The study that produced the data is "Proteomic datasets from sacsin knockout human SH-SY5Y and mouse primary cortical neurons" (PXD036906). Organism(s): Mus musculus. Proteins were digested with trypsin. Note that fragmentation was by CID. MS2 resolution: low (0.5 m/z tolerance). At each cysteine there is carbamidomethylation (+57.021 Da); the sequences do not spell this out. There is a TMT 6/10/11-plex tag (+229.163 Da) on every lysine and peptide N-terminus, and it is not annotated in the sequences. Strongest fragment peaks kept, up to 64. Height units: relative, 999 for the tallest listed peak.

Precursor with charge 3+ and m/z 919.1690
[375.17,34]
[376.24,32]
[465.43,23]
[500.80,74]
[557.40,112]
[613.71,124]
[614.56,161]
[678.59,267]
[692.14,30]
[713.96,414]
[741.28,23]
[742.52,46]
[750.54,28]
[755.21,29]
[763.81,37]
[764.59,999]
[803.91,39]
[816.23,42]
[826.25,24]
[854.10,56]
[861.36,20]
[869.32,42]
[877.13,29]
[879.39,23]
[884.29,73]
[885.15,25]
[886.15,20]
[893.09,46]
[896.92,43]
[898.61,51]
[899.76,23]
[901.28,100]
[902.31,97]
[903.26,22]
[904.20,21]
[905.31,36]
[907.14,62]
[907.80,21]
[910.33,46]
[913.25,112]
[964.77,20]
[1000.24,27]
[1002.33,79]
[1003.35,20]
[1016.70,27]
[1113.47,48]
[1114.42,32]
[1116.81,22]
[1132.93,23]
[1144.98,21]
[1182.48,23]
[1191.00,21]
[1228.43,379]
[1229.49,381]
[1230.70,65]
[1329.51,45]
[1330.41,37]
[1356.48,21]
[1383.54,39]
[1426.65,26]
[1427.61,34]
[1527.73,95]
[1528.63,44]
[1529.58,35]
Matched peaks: [(375.17, "y3 +SLR"), (901.28, "y8"), (1002.33, "y9 +T"), (1228.43, "y11 +PE"), (614.56, "y11 2+"), (1329.51, "y12 +T"), (816.23, "b6"), (1113.47, "b9 +IAL"), (557.40, "b9 2+"), (613.71, "b10 2+ +L"), (678.59, "b11 2+ +E"), (1426.65, "b12 +A"), (713.96, "b12 2+"), (1527.73, "b13 +T"), (764.59, "b13 2+"), (1191.00, "b21 2+"), (884.29, "y8-NH3"), (1383.54, "y13-NH3"), (913.25, "prec-H2O 3+"), (885.15, "y8-NH3 M+1"), (1003.35, "y9 M+1"), (1330.41, "y12 M+1"), (1528.63, "b13 M+1")]
Suggested sequence: MGVEAVIALLEATPETPACVVSLR
Confidence: strong, 90%
Other contenders: none close
Elemental formula: C118[13C]4H208N29[15N]O37S2
Intensity explained: 65%
Taxon: Mus musculus
Order taken from the database: M1-V6, I7-L9, P14-E15, P17-V21, S22-R24